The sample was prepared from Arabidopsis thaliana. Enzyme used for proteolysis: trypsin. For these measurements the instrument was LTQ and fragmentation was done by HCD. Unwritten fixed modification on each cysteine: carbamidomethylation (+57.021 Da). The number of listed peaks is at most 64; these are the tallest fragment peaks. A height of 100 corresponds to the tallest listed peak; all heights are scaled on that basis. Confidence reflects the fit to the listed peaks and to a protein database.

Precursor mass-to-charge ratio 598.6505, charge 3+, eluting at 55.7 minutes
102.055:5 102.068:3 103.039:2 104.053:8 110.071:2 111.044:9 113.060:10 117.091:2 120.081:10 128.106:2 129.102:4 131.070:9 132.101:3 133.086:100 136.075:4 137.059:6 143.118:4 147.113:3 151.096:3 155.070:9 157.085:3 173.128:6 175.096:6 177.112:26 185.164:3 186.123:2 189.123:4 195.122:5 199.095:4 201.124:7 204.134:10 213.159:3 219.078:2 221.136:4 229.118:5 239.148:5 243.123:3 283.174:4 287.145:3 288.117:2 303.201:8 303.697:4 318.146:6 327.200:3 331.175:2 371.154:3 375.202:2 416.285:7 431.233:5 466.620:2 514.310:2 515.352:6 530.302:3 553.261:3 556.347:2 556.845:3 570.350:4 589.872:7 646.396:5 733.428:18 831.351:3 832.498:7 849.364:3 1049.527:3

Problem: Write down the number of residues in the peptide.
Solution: 17 residues.

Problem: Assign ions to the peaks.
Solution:
147.11	y1
204.13	y2
303.20	y3
416.29	y4
515.35	y5
646.40	y6
733.43	y7
832.50	y8
201.12	b2
849.36	b8
129.10	y1-H2O
186.12	y2-H2O
831.35	b8-H2O
173.13	a2
288.12	internal-TDA
318.15	internal-VSM
431.23	internal-IVSM
102.06	E immonium
104.05	M immonium

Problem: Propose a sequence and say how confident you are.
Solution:
  VTDATTMEIVSMVLVGK, probability 99%

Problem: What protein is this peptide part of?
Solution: Acetylglutamate kinase, chloroplastic (NAGK, Q9SCL7), residues 149 to 165; the same sequence is also encoded elsewhere (other genes: 2).

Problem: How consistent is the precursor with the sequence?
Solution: m/z (calc) = 598.6511; error = -1.0 ppm.

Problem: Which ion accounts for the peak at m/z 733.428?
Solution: The signal at m/z 733.428 corresponds to y7, namely the last 7 residues (SMVLVGK), charge 1+.

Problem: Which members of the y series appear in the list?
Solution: y1, y2, y3, y4, y5, y6, y7 and y8.